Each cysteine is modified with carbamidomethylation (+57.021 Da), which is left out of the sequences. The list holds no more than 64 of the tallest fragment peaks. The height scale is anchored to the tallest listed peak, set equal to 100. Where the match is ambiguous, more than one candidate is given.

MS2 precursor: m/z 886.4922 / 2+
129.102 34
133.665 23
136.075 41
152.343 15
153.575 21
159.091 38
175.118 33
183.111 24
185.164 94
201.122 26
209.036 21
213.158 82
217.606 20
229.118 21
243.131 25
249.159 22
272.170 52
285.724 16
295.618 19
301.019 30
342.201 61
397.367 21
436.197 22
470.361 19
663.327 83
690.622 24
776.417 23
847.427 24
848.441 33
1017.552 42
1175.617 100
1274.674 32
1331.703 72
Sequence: VLEVGVGTGLALPMYPR
Assignment confidence: near certain
Modifications: none
Formula: C81H134N20O22S
Explained intensity: 63%
From protein: Phosphatidylethanolamine N-methyltransferase (pmtA, A0A0K2G7A6)
Position in protein: 44-60
Observed mass: 1770.970 Da
Stretches of unproven order: V1-L2, G7-T8, G9-L12, P13-Y15
Peak labels: y(1) +R at 175.118 | y(2) +P at 272.170 | y(5) +PMY at 663.327 | y(9) at 1017.552 | y(11) +GT at 1175.617 | y(12) +V at 1274.674 | y(13) +G at 1331.703 | b(2) +VL at 213.158 | b(3) +E at 342.201 | a(2) at 185.164 | int. EV-CO at 201.122 | int. EV at 229.118 | int. LE at 243.131 | immonium Y at 136.075

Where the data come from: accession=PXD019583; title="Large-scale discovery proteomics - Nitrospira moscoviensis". organism=Nitrospira moscoviensis. Recorded for this sample: run type: fraction series; strain: M-1; genome: NZ_CP011801.1; material: cells; medium: NOB mineral salts medium with nitrite; setting: membrane bioreactor, steady state; extract: soluble protein fraction, high pH reversed-phase fractionated; fraction: high pH fraction 7. For digestion, trypsin was used. Acquisition instrument: Q Exactive.